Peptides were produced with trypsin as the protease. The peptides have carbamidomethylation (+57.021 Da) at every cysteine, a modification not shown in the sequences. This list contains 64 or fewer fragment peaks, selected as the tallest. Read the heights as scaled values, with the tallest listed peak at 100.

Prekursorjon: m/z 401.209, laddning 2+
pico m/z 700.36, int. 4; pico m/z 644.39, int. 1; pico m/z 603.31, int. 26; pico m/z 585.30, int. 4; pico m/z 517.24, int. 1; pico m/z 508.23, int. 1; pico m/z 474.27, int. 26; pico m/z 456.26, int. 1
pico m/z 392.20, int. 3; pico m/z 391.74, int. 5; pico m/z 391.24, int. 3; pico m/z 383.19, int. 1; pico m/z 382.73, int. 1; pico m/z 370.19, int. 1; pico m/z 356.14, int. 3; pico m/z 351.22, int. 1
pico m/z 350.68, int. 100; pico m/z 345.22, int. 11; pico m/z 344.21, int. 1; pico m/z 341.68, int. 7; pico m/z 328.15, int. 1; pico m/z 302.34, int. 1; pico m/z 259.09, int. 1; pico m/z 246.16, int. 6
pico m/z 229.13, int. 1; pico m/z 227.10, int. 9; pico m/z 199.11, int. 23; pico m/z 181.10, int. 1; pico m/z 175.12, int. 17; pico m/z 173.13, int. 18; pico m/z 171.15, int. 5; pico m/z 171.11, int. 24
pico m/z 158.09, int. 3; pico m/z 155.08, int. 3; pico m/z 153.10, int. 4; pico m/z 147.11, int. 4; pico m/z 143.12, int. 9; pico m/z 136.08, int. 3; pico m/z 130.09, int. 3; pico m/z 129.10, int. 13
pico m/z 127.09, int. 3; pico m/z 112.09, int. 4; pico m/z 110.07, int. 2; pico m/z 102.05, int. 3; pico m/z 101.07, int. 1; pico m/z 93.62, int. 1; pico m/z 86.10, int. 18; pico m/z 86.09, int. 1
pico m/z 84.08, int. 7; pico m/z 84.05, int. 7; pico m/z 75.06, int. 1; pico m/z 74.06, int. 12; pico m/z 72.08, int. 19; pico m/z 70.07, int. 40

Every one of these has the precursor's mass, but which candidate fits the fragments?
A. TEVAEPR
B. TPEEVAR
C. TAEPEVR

Answer: B
b and y ions matched to peaks: 3 for A, 9 for B and 3 for C.

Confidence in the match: 99%
Peaks accounted for: 70.07 P immonium | 72.08 V immonium | 74.06 a1 | 84.05 E-H2O immonium | 102.05 E immonium | 112.09 R-NH3 immonium | 158.09 y1-NH3 | 171.11 a2 | 175.12 y1 | 181.10 b2-H2O | 199.11 b2 | 227.10 internal PE | 229.13 y2-NH3 | 246.16 y2 | 259.09 internal EE | 328.15 b3 | 341.68 y6-H2O²⁺ | 345.22 y3 | 350.68 y6²⁺ | 356.14 internal PEE | 392.20 precursor-H2O²⁺ | 456.26 y4-H2O | 474.27 y4 | 585.30 y5-H2O | 603.31 y5 | 700.36 y6